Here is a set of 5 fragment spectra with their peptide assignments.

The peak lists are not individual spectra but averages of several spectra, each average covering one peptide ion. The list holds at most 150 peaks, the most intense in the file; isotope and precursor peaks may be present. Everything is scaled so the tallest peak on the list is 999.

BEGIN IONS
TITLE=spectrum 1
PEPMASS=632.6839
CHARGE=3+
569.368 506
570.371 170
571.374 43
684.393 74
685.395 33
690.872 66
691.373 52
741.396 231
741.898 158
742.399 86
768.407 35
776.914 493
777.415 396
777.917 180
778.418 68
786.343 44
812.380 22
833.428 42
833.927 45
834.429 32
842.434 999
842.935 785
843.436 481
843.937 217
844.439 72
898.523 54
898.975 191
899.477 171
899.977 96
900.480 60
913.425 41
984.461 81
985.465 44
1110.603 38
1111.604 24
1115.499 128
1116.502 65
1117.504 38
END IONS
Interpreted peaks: 569.368 is y5, 684.393 is y6 +D, 898.523 is y8 +TL, 1110.603 is y10 +PD, 690.872 is y12(2+) +NR, 741.396 is y13(2+) +T, 776.914 is y14(2+) +A, 842.434 is y15(2+) +M, 898.975 is y16(2+) +L, 833.428 is y15-18(2+), 768.407 is b7-18, 570.371 is y5+i, 571.374 is y5+2i, 685.395 is y6+i, 691.373 is y12(2+)+i, 741.898 is y13(2+)+i, 742.399 is y13(2+)+2i, 777.415 is y14(2+)+i, 777.917 is y14(2+)+2i, 778.418 is y14(2+)+3i, 833.927 is y15-18(2+)+i, 834.429 is y15-18(2+)+2i, 842.935 is y15(2+)+i, 843.436 is y15(2+)+2i, 843.937 is y15(2+)+3i, 899.477 is y16(2+)+i, 899.977 is y16(2+)+2i, 900.480 is y16(2+)+3i, 1111.604 is y10+i
Rank 1: VLMATNRPDTLDPALLR
Certainty: near certain
Molecular formula: C82H142N24O25S

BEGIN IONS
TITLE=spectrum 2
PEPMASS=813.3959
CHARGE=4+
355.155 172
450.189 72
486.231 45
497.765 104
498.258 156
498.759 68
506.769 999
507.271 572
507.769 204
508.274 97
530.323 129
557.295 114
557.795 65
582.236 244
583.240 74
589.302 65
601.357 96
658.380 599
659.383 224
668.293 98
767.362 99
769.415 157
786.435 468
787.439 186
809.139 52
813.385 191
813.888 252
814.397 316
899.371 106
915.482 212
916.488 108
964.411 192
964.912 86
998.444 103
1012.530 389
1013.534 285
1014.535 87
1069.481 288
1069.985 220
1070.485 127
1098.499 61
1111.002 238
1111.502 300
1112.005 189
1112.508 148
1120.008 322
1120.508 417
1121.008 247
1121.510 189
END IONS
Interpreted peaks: 530.323 is y5, 601.357 is y6 +A, 658.380 is y7 +G, 786.435 is y8 +Q, 915.482 is y9 +E, 1012.530 is y10 +P, 506.769 is y10(2+), 557.295 is y11(2+) +T, 582.236 is b5, 899.371 is b8 +PGY, 450.189 is b8(2+), 998.444 is b9 +V, 964.411 is b18(2+), 1069.481 is b20(2+) +PL, 1120.008 is b21(2+) +T, 769.415 is y8-17, 497.765 is y10-18(2+), 498.258 is y10-17(2+), 1111.002 is b21-18(2+), 809.139 is prec-17(4+), 813.385 is prec(4+), 355.155 is int PEQ, 498.759 is y10-17(2+)+i, 507.271 is y10(2+)+i, 507.769 is y10(2+)+2i, 508.274 is y10(2+)+3i, 557.795 is y11(2+)+i, 583.240 is b5+i, 659.383 is y7+i, 787.439 is y8+i, 916.488 is y9+i, 964.912 is b18(2+)+i, 1013.534 is y10+i, 1014.535 is y10+2i, 1069.985 is b20(2+)+i, 1070.485 is b20(2+)+2i, 1111.502 is b21-18(2+)+i, 1112.005 is b21-18(2+)+2i, 1112.508 is b21-18(2+)+3i, 1120.508 is b21(2+)+i, 1121.008 is b21(2+)+2i, 1121.510 is b21(2+)+3i
Rank 1: VNC[Carbamidomethyl]AHPGYVSTDMTVHTGPLTPEQGAANVVK
Certainty: very likely
Molecular formula: C139H220N40O46S2

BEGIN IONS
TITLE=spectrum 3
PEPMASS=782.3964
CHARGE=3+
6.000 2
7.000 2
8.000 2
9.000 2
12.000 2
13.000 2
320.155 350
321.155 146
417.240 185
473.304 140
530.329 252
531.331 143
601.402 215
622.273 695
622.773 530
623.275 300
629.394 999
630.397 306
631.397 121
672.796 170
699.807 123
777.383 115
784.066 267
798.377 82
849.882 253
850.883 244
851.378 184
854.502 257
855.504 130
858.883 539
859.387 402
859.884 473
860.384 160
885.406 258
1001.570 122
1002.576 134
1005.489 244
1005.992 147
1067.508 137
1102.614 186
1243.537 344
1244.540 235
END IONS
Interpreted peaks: 320.155 is y3 +PGF, 798.377 is y7, 885.406 is y8 +S, 1243.537 is y11 +PTC[Carbamidomethyl], 622.273 is y11(2+), 672.796 is y12(2+) +T, 858.883 is y16(2+), 473.304 is b4, 530.329 is b5 +G, 629.394 is b6 +V, 854.502 is b9 +PGA, 1001.570 is b10 +F, 1102.614 is b11 +T, 849.882 is y16-18(2+), 601.402 is a6, 417.240 is int LFGV, 321.155 is y3+i, 531.331 is b5+i, 622.773 is y11(2+)+i, 623.275 is y11(2+)+2i, 630.397 is b6+i, 631.397 is b6+2i, 855.504 is b9+i, 859.387 is y16(2+)+i, 859.884 is y16(2+)+2i, 860.384 is y16(2+)+3i, 1002.576 is b10+i, 1244.540 is y11+i
Rank 1: VILFGVPGAFTPTC[Carbamidomethyl]SNQHVPGF
Certainty: very likely
Molecular formula: C109H161N27O29S

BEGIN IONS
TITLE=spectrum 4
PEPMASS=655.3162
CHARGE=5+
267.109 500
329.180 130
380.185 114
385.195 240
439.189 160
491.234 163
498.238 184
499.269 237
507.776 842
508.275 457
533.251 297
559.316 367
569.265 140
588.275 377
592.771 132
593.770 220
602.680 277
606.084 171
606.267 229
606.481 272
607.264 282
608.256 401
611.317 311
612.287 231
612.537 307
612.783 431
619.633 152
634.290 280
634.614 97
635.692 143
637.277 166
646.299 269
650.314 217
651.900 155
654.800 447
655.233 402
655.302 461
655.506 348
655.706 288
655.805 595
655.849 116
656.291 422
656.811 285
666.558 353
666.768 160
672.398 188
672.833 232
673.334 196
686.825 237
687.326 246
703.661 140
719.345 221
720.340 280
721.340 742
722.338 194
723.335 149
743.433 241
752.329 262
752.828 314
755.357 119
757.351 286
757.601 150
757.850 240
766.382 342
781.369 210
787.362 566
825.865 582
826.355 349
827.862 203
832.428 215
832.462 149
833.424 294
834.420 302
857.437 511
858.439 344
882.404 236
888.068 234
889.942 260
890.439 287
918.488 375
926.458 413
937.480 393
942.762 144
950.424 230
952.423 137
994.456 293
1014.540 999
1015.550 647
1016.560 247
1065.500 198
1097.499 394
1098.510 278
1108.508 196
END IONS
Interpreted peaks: 650.314 is y6, 787.362 is y7 +H, 950.424 is y8 +Y, 592.771 is y10(2+) +PH, 439.189 is y11(3+) +M, 752.329 is y13(2+) +ST, 825.865 is y14(2+) +F, 882.404 is y15(2+) +L, 634.290 is y16(3+) +H, 703.661 is y18(3+) +AH, 888.068 is y23(3+), 606.084 is y26(5+) +HNI, 498.238 is b4, 611.317 is b5 +I, 1065.500 is b9, 533.251 is b9(2+), 686.825 is b12(2+) +VAH, 755.357 is b13(2+) +H, 619.633 is b16(3+) +LFS, 651.900 is prec-17(5+), 655.302 is prec(5+), 329.180 is int NIT, 606.267 is int PHYHA, 634.614 is y16(3+)+i, 655.506 is prec(5+)+i, 655.706 is prec(5+)+2i, 687.326 is b12(2+)+i, 752.828 is y13(2+)+i, 826.355 is y14(2+)+i
Rank 1: VFHNITDTHVAHHLFSTMPHYHAMEATK
Certainty: near certain
Molecular formula: C147H214N42O40S2

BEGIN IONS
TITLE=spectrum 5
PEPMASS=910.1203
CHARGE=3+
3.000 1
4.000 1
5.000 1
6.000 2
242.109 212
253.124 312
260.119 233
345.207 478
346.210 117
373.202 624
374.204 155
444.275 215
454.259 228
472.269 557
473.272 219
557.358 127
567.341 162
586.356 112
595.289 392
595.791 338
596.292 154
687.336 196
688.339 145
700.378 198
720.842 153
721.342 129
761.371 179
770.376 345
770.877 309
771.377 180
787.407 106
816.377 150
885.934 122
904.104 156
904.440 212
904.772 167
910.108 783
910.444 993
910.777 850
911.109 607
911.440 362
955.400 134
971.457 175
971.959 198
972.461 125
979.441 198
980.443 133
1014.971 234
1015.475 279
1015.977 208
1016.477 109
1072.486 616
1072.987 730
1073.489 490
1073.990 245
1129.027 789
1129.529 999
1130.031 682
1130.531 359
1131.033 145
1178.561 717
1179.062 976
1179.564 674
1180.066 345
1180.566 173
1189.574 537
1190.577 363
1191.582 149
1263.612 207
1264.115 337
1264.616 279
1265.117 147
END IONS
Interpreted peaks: 253.124 is y2 +PH, 687.336 is y6, 816.377 is y7 +E, 979.441 is y8 +Y, 1189.574 is y10 +PI, 595.289 is y10(2+), 971.457 is y18(2+), 1014.971 is y19(2+) +S, 1072.486 is y20(2+) +D, 1129.027 is y21(2+) +L, 1178.561 is y22(2+) +V, 1263.612 is y24(2+) +GI, 260.119 is b3 +TTG, 373.202 is b4 +I, 472.269 is b5 +V, 700.378 is b7 +LD, 787.407 is b8 +S, 720.842 is b15(2+), 770.376 is b16(2+) +V, 242.109 is b3-18, 454.259 is b5-18, 567.341 is b6-18, 761.371 is b16-18(2+), 345.207 is a4, 444.275 is a5, 904.104 is prec-18(3+), 910.108 is prec(3+), 374.204 is int PIY, 473.272 is int VPIY, 346.210 is a4+i, 595.791 is y10(2+)+i, 596.292 is y10(2+)+2i, 688.339 is y6+i, 721.342 is b15(2+)+i, 770.877 is b16(2+)+i, 771.377 is b16(2+)+2i, 904.440 is prec-18(3+)+i, 904.772 is prec-18(3+)+2i, 910.444 is prec(3+)+i, 910.777 is prec(3+)+2i, 911.109 is prec(3+)+3i, 971.959 is y18(2+)+i, 972.461 is y18(2+)+2i, 980.443 is y8+i, 1015.475 is y19(2+)+i, 1015.977 is y19(2+)+2i, 1016.477 is y19(2+)+3i, 1072.987 is y20(2+)+i, 1073.489 is y20(2+)+2i, 1073.990 is y20(2+)+3i, 1129.529 is y21(2+)+i, 1130.031 is y21(2+)+2i, 1130.531 is y21(2+)+3i, 1179.062 is y22(2+)+i, 1179.564 is y22(2+)+2i, 1180.066 is y22(2+)+3i, 1190.577 is y10+i, 1191.582 is y10+2i, 1264.115 is y24(2+)+i, 1264.616 is y24(2+)+2i, 1265.117 is y24(2+)+3i
Rank 1: TTGIVLDSGDGVSHTVPIYEGYTLPH
Certainty: near certain
Molecular formula: C122H186N30O41

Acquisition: Organism(s): Zea mays. For these spectra the fragmentation method was CID.